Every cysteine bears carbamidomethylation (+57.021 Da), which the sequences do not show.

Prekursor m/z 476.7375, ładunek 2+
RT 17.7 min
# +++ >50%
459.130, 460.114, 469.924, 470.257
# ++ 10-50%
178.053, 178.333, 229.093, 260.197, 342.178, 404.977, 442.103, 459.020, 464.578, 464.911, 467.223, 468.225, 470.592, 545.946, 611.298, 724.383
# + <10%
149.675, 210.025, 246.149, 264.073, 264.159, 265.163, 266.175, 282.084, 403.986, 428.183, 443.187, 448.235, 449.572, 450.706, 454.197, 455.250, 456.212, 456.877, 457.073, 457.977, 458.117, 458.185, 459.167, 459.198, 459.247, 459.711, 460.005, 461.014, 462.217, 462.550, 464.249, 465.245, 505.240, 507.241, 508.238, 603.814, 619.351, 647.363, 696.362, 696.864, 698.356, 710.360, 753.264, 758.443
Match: NNIYICR (confidence 75%) or none of these (confidence 25%)
Identified fragments:
611.298  y4
342.178  b3
724.383  y5
468.225  precursor-NH3^2
229.093  b2
448.235  y3
505.240  b4

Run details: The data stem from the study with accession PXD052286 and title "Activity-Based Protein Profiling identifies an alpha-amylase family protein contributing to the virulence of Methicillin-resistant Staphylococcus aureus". Organism(s): Staphylococcus aureus. Sample details: strain: USA300 JE2; material: cells; medium: tryptic soy agar with 100 mM MgCl2; time: 24 h growth; extract: streptavidin enrichment of probe-labelled proteins. Proteolytic enzyme: trypsin. Fragmentation by CID; spectra measured on LTQ Orbitrap.